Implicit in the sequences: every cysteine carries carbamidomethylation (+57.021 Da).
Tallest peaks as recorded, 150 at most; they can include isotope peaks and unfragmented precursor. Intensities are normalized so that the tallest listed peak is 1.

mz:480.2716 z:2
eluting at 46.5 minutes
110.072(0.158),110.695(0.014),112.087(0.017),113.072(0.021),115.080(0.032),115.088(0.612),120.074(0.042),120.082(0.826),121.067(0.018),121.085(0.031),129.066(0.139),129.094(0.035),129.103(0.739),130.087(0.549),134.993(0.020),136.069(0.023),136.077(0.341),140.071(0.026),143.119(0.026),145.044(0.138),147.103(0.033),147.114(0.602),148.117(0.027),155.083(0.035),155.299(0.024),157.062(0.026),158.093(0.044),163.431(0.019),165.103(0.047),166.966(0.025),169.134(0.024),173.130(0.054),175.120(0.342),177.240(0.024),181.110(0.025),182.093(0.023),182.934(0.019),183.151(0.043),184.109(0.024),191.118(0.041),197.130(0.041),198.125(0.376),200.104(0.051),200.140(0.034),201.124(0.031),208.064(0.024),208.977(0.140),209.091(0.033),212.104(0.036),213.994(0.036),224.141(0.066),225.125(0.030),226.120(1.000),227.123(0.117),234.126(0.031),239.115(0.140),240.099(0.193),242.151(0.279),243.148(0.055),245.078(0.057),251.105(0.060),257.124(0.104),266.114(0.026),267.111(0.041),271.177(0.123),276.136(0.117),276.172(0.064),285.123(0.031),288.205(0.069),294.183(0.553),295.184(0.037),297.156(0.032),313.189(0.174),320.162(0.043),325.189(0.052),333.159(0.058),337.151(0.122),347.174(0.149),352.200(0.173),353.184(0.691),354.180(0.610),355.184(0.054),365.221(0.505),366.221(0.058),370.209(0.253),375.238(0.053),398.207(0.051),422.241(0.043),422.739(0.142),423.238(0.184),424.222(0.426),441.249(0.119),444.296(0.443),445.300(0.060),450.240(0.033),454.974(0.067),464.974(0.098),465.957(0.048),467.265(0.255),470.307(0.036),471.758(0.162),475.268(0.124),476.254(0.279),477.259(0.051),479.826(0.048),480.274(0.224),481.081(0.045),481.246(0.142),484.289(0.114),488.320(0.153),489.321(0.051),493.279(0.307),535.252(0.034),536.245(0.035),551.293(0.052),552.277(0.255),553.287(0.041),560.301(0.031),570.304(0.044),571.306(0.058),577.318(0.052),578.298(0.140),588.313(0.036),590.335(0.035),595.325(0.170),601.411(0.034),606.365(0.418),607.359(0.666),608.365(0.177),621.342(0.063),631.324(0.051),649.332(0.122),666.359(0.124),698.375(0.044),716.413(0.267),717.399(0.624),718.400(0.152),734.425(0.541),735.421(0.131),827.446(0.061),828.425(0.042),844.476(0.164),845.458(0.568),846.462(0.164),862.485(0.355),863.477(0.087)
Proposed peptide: PQQLQAFK
Reliability: firm, 99%
Mods: none
Calculated mass: 958.5236 Da
Explained intensity: 56%
From protein: Serine/threonine-protein kinase B-raf (BRAF, P15056)
Order not fixed by the main ion series: none
Fragment matches: b2 (226.120), imm F (120.082), y1-H2O (129.103), y6-NH3 (717.399), b3 (354.180), y1 (147.114), y7-NH3 (845.458), y2 (294.183), y1-NH3 (130.087), y6 (734.425), y3 (365.221), y5 (606.365), a2 (198.125), y7 (862.485), y4 (493.279), int. QL (242.151), y4-NH3 (476.254), b4 (467.265), int. QQL (370.209), precursor++ (480.274), int. LQA (313.189), b5 (595.325), y7-NH3 M+1 (846.462), precursor-NH3++ (471.758), y6-NH3 M+1 (718.400), int. QAF (347.174), b5-NH3 (578.298), b6 (666.359), y4-H2O (475.268), b3-NH3 (337.151), b6-NH3 (649.332), int. QLQA (441.249), b2 M+1 (227.123), int. QQ (257.124), y2-H2O (276.172), y3 M+1 (366.221), b3 M+1 (355.184), b5-H2O (577.318), int. QA (200.104), y4-NH3 M+1 (477.259), y2 M+1 (295.184), b4-NH3 (450.240), b2-NH3 (209.091), imm F M+1 (121.085), y1 M+1 (148.117)

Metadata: The sample comes from Homo sapiens. Which fragmentation method? HCD.